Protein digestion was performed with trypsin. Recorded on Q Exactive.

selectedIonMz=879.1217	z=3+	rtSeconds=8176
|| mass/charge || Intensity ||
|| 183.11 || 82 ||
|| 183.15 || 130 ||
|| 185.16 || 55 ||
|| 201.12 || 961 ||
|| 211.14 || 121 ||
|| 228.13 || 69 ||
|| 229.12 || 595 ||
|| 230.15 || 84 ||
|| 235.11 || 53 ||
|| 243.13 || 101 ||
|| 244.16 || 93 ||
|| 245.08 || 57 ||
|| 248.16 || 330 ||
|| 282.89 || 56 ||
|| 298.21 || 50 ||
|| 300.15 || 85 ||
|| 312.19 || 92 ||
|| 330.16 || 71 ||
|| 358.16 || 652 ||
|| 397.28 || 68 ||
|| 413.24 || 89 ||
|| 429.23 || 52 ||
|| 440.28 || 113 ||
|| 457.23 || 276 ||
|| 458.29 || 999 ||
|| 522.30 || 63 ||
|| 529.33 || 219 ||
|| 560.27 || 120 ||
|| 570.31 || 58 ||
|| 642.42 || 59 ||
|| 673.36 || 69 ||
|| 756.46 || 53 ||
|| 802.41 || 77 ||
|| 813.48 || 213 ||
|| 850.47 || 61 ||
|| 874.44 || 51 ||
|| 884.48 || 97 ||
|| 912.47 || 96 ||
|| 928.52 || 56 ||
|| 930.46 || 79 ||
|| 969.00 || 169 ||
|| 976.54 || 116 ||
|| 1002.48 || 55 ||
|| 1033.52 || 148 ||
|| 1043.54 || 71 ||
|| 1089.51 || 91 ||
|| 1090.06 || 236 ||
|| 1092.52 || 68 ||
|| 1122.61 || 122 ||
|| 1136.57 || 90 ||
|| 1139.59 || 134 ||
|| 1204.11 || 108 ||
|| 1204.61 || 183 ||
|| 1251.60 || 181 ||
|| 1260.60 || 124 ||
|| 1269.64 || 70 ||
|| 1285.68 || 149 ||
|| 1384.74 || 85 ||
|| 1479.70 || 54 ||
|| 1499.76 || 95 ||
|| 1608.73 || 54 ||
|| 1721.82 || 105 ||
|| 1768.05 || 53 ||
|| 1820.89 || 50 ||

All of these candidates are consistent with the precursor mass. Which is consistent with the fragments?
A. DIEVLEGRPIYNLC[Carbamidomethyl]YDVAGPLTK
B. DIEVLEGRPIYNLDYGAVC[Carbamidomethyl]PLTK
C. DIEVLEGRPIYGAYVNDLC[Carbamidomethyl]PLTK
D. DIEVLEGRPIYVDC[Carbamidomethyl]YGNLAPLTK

Answer: D (DIEVLEGRPIYVDC[Carbamidomethyl]YGNLAPLTK). Count of matched b and y ions: 15 for A, 15 for B, 15 for C and 23 for D.

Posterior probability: 99%
Labelled peaks: 183.15 is internal PI-CO | 201.12 is a2 | 211.14 is internal PI | 228.13 is internal NL | 229.12 is b2 | 230.15 is y2-H2O | 243.13 is internal IE | 248.16 is y2 | 312.19 is internal PLT | 330.16 is a3 | 358.16 is b3 | 429.23 is a4 | 440.28 is y4-H2O | 457.23 is b4 | 458.29 is y4 | 529.33 is y5 | 560.27 is y10-NH3 2+ | 570.31 is b5 | 642.42 is y6 | 756.46 is y7 | 813.48 is y8 | 884.48 is a8 | 912.47 is b8 | 969.00 is y17 2+ | 976.54 is y9 | 1033.52 is y18 2+ | 1090.06 is y19 2+ | 1122.61 is b10 | 1136.57 is y10 | 1139.59 is y20 2+ | 1204.11 is y21 2+ | 1204.61 is y21 2+ 13C | 1251.60 is y11 | 1285.68 is b11 | 1384.74 is b12 | 1499.76 is b13
Likely co-fragmented peptide: AVELLSEVVQNC[Carbamidomethyl]SLSEAEIEQQR (3+, m/z 877.77): 300.15 is b3 | 413.24 is b4 | 673.36 is y5 | 1002.48 is y8 | 1089.51 is y9